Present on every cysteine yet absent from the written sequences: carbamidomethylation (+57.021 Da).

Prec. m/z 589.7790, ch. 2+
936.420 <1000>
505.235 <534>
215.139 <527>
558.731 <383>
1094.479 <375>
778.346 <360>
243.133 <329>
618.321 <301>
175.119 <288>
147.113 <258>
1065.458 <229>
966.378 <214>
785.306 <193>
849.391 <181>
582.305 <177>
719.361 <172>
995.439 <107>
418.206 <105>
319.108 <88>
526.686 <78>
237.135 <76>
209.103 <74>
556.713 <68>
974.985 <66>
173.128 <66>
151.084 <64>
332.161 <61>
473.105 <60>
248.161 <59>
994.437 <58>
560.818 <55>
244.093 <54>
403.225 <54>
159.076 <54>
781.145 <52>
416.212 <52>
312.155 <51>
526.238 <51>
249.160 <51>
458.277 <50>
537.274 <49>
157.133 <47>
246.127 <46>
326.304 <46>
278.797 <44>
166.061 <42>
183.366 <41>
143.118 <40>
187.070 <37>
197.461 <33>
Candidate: IESACLSAGDR (high)
Formula: C46H79N15O19S
Mass error: +3.1 ppm
Bond coverage: 8 of 10
Organism: Bdellovibrio bacteriovorus
Order not fixed by the main ion series: A8-D10
Interpreted peaks: internal SA 159.076; y1 175.119; a2 215.139; b2 243.133; internal AGD 244.093; b3-H2O 312.155; internal SAC 319.108; y4 418.206; y5 505.235; y6 618.321; y7 778.346; y8 849.391; y9 936.420; y10 1065.458

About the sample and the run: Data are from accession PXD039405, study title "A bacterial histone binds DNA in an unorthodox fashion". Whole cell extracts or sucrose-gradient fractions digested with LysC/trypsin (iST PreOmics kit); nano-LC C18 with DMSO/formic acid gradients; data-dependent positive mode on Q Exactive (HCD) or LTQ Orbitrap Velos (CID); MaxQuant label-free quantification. The sample: organism: Bdellovibrio bacteriovorus; material: cells; extract: whole cell extract; method: Q Exactive, HCD, 120 min gradient. Protease for the digest: trypsin. Precursors were fragmented using HCD.